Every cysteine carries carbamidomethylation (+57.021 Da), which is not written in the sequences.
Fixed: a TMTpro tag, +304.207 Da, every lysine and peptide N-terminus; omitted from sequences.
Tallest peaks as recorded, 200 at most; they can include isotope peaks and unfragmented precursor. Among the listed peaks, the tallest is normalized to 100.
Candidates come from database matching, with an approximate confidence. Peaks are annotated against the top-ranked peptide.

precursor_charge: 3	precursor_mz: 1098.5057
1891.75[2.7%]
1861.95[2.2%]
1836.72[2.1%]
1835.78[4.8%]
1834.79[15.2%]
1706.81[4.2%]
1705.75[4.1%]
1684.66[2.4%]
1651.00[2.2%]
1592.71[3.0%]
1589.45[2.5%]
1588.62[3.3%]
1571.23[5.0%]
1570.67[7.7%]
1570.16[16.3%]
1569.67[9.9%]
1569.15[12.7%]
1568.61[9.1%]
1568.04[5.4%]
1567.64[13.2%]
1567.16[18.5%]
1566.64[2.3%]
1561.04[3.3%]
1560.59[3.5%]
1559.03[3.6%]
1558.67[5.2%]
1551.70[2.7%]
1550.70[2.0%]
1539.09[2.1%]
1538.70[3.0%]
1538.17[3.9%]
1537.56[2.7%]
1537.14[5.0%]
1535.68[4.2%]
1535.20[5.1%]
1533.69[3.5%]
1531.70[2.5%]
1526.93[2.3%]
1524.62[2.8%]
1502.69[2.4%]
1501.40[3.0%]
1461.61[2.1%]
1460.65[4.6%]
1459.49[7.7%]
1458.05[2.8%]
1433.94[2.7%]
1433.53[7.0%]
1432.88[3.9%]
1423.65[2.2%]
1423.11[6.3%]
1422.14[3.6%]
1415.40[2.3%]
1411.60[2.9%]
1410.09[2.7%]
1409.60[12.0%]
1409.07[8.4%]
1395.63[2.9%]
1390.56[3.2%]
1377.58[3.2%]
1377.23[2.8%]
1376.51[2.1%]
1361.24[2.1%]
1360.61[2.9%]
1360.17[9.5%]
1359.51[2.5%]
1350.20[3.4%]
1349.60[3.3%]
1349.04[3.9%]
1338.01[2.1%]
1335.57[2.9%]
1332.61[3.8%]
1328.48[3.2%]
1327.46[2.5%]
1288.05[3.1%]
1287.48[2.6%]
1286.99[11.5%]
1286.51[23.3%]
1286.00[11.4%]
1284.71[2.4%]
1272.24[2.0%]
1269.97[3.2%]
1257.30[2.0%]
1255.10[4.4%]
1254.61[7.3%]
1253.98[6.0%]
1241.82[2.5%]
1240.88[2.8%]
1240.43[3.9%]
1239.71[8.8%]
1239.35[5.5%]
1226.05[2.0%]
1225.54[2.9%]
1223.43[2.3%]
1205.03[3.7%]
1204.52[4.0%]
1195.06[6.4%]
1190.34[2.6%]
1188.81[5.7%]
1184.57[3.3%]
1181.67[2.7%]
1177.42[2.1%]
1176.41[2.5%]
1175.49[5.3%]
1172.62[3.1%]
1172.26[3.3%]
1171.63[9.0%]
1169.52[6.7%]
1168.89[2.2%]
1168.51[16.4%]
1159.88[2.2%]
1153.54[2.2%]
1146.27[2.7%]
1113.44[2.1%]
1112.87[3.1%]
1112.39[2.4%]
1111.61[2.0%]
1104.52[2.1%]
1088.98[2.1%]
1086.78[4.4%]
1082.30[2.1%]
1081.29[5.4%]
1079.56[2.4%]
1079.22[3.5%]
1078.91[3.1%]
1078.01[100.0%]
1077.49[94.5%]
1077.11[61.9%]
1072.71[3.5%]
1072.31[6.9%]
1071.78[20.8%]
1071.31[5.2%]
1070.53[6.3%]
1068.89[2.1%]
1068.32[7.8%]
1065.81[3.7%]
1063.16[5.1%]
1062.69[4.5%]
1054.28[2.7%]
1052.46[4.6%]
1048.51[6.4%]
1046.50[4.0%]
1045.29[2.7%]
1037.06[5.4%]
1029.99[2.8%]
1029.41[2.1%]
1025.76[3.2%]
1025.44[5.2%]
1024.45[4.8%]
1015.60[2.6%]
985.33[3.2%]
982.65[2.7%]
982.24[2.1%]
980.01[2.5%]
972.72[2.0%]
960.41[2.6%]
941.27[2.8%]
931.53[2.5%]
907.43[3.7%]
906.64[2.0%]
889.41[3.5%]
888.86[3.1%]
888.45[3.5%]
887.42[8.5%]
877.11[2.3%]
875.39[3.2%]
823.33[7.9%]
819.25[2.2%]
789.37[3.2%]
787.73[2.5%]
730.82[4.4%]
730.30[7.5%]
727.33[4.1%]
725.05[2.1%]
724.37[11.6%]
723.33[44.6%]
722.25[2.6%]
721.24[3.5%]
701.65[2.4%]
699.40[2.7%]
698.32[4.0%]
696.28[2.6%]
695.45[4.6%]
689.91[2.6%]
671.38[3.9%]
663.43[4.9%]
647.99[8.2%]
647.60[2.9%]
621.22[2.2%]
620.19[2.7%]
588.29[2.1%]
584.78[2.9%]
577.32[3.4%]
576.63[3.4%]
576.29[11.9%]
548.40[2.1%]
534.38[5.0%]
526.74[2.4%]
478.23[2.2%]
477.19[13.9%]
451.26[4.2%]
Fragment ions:
y1 +K	451.26
y3 +EM[Oxidation]	727.33
y4 +C	887.42
y5 +H	1024.45
y6 +S	1111.61
y7 +G	1168.51
y8 +A	1239.71
y11 +EGY	1588.62
y19^2+	1286.51
y21^2+ +VF	1409.60
b2 +GD	477.19
b3 +V	576.29
b4 +F	723.33
b6 +PS	907.43
b7 +Y	1070.53
b8 +T	1171.63
b11 +CTC	1592.71
b12 +L	1705.75
b13 +E	1834.79
b14 +G	1891.75
b2 M+1	478.23
b4 M+1	724.37
y4 M+1	888.45
y11 M+1	1589.45
b12 M+1	1706.81
b13 M+1	1835.78
Putative IDs:
#1 GDVFPSYTCTCLEGYAGSHCEM[Oxidation]K (99%)
Molecular formula: C128[13C]14H215N31[15N]4O46S4 | Monoisotopic mass: 3292.4794 Da | Precursor mass error: +4.8 ppm | Matched intensity: 20% | Bond coverage: 17 of 22 | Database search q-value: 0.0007 | From protein: Lactadherin isoform a (MFGE8, G7MYS0) | Neutral mass: 3292.495 Da

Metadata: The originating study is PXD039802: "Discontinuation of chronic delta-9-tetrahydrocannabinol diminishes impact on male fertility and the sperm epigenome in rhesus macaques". Sample source (organism): Macaca mulatta. Enzyme: trypsin. Mass spectrometer used: Orbitrap Fusion. Expect fragment mass errors of up to 0.5 m/z.